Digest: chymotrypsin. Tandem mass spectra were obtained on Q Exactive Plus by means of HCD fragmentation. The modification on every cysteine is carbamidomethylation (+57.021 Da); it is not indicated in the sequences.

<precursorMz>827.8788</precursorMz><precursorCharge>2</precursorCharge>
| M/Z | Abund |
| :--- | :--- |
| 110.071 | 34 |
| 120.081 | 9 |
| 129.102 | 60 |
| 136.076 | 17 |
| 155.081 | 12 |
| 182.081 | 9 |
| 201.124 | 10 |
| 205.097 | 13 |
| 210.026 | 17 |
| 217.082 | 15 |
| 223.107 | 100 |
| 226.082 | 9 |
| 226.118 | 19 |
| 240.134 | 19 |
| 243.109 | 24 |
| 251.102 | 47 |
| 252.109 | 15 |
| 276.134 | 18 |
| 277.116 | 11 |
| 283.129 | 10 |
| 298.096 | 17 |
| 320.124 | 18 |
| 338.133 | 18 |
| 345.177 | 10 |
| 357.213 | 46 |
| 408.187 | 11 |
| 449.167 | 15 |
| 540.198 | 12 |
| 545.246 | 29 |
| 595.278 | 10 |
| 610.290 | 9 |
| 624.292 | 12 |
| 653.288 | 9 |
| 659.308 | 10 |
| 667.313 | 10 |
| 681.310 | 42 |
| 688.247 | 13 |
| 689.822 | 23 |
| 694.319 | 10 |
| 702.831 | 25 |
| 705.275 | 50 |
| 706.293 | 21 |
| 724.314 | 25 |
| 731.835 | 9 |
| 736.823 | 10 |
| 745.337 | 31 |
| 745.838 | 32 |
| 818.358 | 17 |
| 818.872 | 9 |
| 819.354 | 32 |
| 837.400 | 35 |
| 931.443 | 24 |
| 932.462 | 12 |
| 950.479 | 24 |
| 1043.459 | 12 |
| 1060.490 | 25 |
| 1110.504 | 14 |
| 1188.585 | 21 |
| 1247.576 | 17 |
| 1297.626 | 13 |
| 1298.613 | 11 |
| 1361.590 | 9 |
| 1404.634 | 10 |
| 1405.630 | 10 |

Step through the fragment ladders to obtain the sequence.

The precursor is at m/z 827.8788, its charge is 2+, and its neutral mass is 1653.743 Da.

Series: y; read from: C-terminus; start: water plus a proton (19.018):
y(n) 408.187: +389.169 = a stretch that the mass alone does not identify
y(n) 545.246: +137.059 = H
y(n) 705.275: +160.029 = C(+57.02)
y(n) 818.358: +113.083 = L/I
y(n) 931.443: +113.085 = L/I
y(n) 1060.490: +129.047 = E
y(n) 1188.585: +128.095 = K
Intact peptide (MH+) less the final y ion: 466.17 = a stretch that the mass alone does not identify

Stepping through the b ions from the N-terminus, beginning from a proton (1.007):
b2 251.102: +250.095 = possibly S + Y
b3 338.133: +87.031 = S
b5 595.278: +257.145 = possibly E + K, or R + T
b6 724.314: +129.036 = E
b7 837.400: +113.086 = L/I
b8 950.479: +113.079 = L/I
b9 1110.504: +160.025 = C(+57.02)
b10 1247.576: +137.072 = H
End of the b ladder to MH+ - H2O: 389.16 = a stretch that the mass alone does not identify

Between the cleavages of b 338.133 and y 1188.585, by the precursor mass: 129.04 = E

These singly charged ions give only part of the sequence: (250.095 Da)SEKELLCH(389.169 Da). Leu and Ile weigh the same, so both are written L.

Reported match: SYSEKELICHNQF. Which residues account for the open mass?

250.095 = SY (calculated 250.095)
389.169 = NQF (calculated 389.170)
The peptide's calculated mass is 1653.746 Da.

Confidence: very strong, 99%
Marked peaks: 110.071 immonium H | 120.081 immonium F | 136.076 immonium Y | 217.082 internal-SE | 223.107 a2 | 243.109 internal-NQ | 251.102 b2 | 252.109 internal-HN | 276.134 y2-H2O | 277.116 y2-NH3 | 298.096 internal-CH | 320.124 b3-H2O | 338.133 b3 | 345.177 internal-SEK | 408.187 y3 | 449.167 b4-H2O | 540.198 internal-CHNQ | 545.246 y4 | 595.278 b5 | 624.292 b10++ | 659.308 y10++ | 681.310 b11++ | 688.247 y5-NH3 | 694.319 y11-NH3++ | 702.831 y11++ | 705.275 y5 | 706.293 b6-H2O | 724.314 b6 | 736.823 b12-NH3++ | 745.337 b12++ | 745.838 b12++ M+1 | 818.358 y6 | 818.872 p-H2O++ | 819.354 p-NH3++ | 837.400 b7 | 931.443 y7 | 932.462 b8-H2O | 950.479 b8 | 1043.459 y8-NH3 | 1060.490 y8 | 1110.504 b9 | 1188.585 y9 | 1247.576 b10 | 1404.634 y11 | 1405.630 y11 M+1